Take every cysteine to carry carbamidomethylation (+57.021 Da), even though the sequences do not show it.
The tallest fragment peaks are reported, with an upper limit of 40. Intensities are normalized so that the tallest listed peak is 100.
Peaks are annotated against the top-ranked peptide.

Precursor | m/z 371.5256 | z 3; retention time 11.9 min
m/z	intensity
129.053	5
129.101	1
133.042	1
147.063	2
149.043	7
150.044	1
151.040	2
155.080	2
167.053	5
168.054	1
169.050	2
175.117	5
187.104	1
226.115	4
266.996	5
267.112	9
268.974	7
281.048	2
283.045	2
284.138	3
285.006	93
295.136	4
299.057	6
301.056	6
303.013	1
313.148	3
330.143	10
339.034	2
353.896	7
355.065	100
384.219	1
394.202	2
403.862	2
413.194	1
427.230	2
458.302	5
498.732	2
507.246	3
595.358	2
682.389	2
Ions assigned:
ion	m/z
y1	175.117
y4	458.302
y5	595.358
y6	682.389
y8++	427.230
y9++	507.246
y9-NH3++	498.732
imm C(cam)	133.042
Best match: VCGNSHGLIR
P(correct): 90%
Mods: only the fixed ones
Chemical formula: C45H77N17O14S
Calculated mass: 1111.5557 Da
Precursor error: -0.6 ppm
Cleavages seen: 6 of 9
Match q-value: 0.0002

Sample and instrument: The sample was taken from Arabidopsis thaliana. The study asks how the Arabidopsis circadian clock keeps a period near 24 h across ambient temperatures, focusing on the clock proteins TOC1 and PRR5 and their temperature-dependent degradation by the E3 ligase LKP2. These proteomics runs compare plants at 12 °C and 28 °C. Proteolytic enzyme: trypsin. The instrument in this experiment was Orbitrap Exploris 480; ions were fragmented by HCD.